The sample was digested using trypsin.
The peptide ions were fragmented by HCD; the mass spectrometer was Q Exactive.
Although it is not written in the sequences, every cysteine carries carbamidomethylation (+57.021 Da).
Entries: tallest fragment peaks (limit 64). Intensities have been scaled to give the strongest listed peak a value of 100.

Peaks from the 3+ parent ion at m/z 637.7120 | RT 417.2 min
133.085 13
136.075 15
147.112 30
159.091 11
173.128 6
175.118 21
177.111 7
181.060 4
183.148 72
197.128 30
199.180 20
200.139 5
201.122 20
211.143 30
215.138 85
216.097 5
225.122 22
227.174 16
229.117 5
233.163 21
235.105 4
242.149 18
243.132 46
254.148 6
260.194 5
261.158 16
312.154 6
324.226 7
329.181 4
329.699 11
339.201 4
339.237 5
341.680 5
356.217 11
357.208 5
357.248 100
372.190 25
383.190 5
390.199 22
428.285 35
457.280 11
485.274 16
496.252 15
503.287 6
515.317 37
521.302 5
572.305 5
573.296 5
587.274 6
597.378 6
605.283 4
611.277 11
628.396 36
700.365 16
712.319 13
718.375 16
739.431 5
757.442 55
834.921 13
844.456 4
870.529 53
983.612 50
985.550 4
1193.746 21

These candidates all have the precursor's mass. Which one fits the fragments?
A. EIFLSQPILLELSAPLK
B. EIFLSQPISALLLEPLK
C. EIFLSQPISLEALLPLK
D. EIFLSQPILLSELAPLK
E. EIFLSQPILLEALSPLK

A
How many b and y ions match? 15 for A, 10 for B, 10 for C, 13 for D and 13 for E.

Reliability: almost certain
Peak annotations:
357.248,y3
215.138,a2
183.148,internal PI-CO
757.442,y7
870.529,y8
983.612,y9
243.132,b2
515.317,y5
628.396,y6
428.285,y4
211.143,internal PI
147.112,y1
372.190,b3-H2O
225.122,b2-H2O
390.199,b3
233.163,internal IF-CO
1193.746,y11
199.180,internal IL-CO
201.122,internal LS
718.375,b6
485.274,b4-H2O
227.174,internal IL
700.365,b6-H2O
261.158,internal IF
356.217,internal LLE
324.226,internal PIL
503.287,b4
597.378,y11^2+
173.128,internal LS-CO
339.237,y3-H2O
216.097,internal SQ
739.431,y7-H2O
260.194,y2
572.305,b5-H2O
339.201,internal QPI
329.181,internal LSQ